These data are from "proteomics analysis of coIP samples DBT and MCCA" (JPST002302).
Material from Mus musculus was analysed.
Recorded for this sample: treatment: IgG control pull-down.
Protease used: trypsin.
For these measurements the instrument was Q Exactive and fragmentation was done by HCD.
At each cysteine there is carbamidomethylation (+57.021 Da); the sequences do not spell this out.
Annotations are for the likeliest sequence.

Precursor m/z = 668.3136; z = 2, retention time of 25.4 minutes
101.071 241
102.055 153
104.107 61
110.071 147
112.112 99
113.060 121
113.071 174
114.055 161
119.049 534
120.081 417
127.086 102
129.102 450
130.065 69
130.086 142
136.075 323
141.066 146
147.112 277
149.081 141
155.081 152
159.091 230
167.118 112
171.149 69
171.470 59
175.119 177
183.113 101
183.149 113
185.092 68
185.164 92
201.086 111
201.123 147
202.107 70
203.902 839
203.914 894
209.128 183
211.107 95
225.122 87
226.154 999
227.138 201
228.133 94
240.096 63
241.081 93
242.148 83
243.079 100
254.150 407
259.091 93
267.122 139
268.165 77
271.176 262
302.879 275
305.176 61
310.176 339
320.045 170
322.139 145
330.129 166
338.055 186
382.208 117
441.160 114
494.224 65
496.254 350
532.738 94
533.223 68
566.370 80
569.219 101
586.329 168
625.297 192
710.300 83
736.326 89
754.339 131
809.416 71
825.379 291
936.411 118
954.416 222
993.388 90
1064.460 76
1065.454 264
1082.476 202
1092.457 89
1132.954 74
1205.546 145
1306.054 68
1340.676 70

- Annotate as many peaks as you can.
  147.112	y1
310.176	y2
496.254	y3
625.297	y4
754.339	y5
825.379	y6
954.416	y7
1082.476	y8
141.066	b1
254.150	b2
382.208	b3
129.102	y1-H2O
130.086	y1-NH3
736.326	y5-H2O
936.411	y7-H2O
1064.460	y8-H2O
1065.454	y8-NH3
532.738	y8-H2O++
533.223	y8-NH3++
494.224	b4-NH3
113.071	a1
226.154	a2
330.129	internal EAE
101.071	imm Q
102.055	imm E
136.075	imm Y
159.091	imm W

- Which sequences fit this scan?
  [Delta:H(2)C(2)]-NLQEAEEWYK
Conf.: strong
Lower-ranked matches: none

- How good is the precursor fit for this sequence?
  Expected m/z 668.3144; deviation -1.2 ppm.

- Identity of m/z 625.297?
  The peak at m/z 625.297 is y4: the last 4 residues (EWYK), charge 1+.